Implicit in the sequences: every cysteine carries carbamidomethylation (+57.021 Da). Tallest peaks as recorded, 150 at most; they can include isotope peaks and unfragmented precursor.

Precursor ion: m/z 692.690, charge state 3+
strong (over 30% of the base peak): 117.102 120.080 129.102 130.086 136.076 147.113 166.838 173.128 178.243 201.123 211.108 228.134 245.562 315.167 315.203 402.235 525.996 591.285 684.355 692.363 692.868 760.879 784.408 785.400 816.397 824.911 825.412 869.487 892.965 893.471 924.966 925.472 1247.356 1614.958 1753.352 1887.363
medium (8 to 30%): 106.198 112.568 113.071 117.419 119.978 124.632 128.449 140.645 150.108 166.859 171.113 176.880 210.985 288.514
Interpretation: VQSLQGSDM[Oxidation]ARW[Oxidation]LGLSPAK, probability 0.35
Peaks accounted for:
147.113 → y1
315.203 → y3
402.235 → y4
760.879 → y14^2+
824.911 → y15^2+
924.966 → y17^2+
228.134 → b2
315.167 → b3
129.102 → y1-H2O
130.086 → y1-NH3
201.123 → y2-NH3
869.487 → y8-H2O
816.397 → y15-NH3^2+
892.965 → y17-CH4SO^2+
211.108 → b2-NH3
825.412 → y15^2+ iso1
925.472 → y17^2+ iso1

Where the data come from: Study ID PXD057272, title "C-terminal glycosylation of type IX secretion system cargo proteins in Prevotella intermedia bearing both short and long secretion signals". Sample from Prevotella intermedia ATCC 25611 = DSM 20706. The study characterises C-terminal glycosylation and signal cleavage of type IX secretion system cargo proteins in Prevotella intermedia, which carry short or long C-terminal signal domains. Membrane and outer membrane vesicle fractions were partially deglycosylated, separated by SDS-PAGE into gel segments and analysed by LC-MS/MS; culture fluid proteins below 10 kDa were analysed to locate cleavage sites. Enzyme: trypsin. Note that the instrument was Orbitrap Fusion Lumos.